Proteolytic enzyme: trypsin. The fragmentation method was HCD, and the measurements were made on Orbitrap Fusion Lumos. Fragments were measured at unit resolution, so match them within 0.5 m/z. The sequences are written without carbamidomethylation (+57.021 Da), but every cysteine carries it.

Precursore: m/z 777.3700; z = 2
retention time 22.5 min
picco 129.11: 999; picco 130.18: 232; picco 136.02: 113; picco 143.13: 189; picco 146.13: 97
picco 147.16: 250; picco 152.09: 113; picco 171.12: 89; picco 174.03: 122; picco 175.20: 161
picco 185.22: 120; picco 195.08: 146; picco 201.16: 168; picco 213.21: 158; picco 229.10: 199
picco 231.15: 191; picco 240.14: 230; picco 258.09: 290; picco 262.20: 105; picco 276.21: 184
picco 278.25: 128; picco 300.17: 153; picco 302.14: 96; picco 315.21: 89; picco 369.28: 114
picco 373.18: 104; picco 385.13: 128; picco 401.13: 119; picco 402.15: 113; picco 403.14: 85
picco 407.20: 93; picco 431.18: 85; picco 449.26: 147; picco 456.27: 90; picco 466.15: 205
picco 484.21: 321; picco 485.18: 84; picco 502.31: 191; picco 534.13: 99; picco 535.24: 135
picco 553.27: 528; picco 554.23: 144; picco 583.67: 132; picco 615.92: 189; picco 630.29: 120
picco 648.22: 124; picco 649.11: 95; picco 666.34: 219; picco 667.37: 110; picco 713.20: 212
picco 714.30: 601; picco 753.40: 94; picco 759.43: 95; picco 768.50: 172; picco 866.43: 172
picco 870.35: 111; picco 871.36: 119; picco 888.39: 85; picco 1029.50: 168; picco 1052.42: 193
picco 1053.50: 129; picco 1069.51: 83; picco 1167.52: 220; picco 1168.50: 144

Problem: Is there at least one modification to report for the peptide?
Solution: Yes, this peptide has oxidation to kynurenine on W11.

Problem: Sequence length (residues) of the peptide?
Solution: Number of residues: 13.

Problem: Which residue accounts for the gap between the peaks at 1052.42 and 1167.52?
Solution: It works out to 115.10, which fits aspartate (D) (residue mass 115.03).

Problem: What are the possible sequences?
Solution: EEKDGETVISW[Trp->Kynurenin]EK, 90%

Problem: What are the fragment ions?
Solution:
129.11: y1-H2O
147.16: y1
231.15: a2
258.09: y2-H2O
276.21: y2
369.28: b3-H2O
449.26: y3-NH3
466.15: y3
484.21: b4-H2O
502.31: b4
535.24: y4-H2O
553.27: y4
554.23: y4 M+1
666.34: y5
667.37: y5 M+1
768.50: precursor-H2O^2
866.43: y7
870.35: b8-H2O
871.36: b8-NH3
888.39: b8
1052.42: y9
1053.50: y9 M+1
1167.52: y10
1168.50: y10 M+1